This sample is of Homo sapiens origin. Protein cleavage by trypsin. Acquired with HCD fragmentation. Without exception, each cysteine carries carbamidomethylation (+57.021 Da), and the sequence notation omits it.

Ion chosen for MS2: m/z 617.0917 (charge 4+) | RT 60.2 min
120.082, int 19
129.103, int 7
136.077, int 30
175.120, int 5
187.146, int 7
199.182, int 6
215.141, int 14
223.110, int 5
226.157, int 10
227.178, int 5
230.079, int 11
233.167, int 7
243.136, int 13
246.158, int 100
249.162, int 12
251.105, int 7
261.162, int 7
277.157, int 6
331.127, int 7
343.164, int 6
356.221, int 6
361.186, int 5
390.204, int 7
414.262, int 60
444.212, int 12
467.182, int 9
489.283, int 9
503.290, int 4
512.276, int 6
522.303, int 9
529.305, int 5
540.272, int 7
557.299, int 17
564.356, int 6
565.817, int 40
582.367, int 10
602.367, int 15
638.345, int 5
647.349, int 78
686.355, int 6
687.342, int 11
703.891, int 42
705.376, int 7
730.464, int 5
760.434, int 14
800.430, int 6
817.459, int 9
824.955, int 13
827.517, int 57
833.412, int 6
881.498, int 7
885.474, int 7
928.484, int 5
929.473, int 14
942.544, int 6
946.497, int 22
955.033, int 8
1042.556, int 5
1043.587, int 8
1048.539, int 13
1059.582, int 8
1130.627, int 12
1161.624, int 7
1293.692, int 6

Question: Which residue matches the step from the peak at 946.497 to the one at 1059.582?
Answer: Difference 113.085, in line with leucine or isoleucine (L/I) (residue mass 113.084).

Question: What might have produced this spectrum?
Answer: LTDNIFLEILYSTDPKLKDAR
Match confidence: 99%

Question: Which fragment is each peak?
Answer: 120.08 F immonium, 136.08 Y immonium, 175.12 y1, 187.15 a2, 199.18 int(IL-CO), 215.14 b2, 223.11 int(YS-CO), 226.16 int(PK), 227.18 int(IL), 230.08 int(DN), 233.17 int(IF-CO), 243.14 int(LE), 246.16 y2, 249.16 int(LY-CO), 251.11 int(YS), 261.16 int(IF), 277.16 int(LY), 331.13 int(TDN), 343.16 int(DNI), 356.22 int(LEI), 361.19 y3, 390.20 int(FLE), 414.26 y7++, 444.21 b4, 467.18 int(YSTD), 489.28 y4, 503.29 int(IFLE), 522.30 y9++, 529.31 a5, 540.27 b5-NH3, 557.30 b5, 565.82 y10++, 582.37 int(PKLKD), 602.37 y5, 638.35 y11-H2O++, 647.35 y11++, 686.36 b6-H2O, 687.34 b6-NH3, 703.89 y12++, 730.46 y6, 760.43 y13++, 800.43 b7-NH3, 817.46 b7, 824.96 y14++, 827.52 y7, 881.50 y15++, 928.48 b8-H2O, 929.47 b8-NH3, 942.54 y8, 946.50 b8, 955.03 y16++, 1042.56 b9-NH3, 1043.59 y9, 1059.58 b9, 1130.63 y10, 1293.69 y11